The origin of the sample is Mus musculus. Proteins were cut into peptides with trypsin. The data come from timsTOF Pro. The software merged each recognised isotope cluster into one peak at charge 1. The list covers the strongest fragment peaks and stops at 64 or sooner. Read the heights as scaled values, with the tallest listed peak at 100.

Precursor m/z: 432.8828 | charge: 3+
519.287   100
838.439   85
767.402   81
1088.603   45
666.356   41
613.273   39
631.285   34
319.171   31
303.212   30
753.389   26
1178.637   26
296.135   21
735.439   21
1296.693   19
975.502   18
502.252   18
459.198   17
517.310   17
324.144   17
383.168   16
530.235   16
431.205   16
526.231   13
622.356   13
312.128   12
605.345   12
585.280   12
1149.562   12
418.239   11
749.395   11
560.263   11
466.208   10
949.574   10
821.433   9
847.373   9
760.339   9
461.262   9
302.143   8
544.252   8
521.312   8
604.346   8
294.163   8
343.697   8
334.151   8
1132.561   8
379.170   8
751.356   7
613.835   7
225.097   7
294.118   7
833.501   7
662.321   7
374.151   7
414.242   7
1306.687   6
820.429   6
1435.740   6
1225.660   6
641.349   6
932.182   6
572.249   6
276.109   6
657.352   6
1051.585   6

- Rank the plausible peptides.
  FSSHATFSLSGR
Reliability: firm

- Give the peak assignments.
  y3 (319.17) | y5 (519.29) | y6 (666.36) | y7 (767.40) | y8 (838.44) | y9 (975.50) | y11 (1149.56) | b4 (459.20) | b5 (530.24) | b6 (631.29) | y3-NH3 (302.14) | y4-H2O (414.24) | y7-H2O (749.40) | y8-H2O (820.43) | b6-H2O (613.27) | b7-H2O (760.34) | b8-H2O (847.37) | a4 (431.21) | int SH (225.10) | int SSH-H2O (294.12) | int SHA (296.14) | int SSH (312.13) | int SSHA (383.17)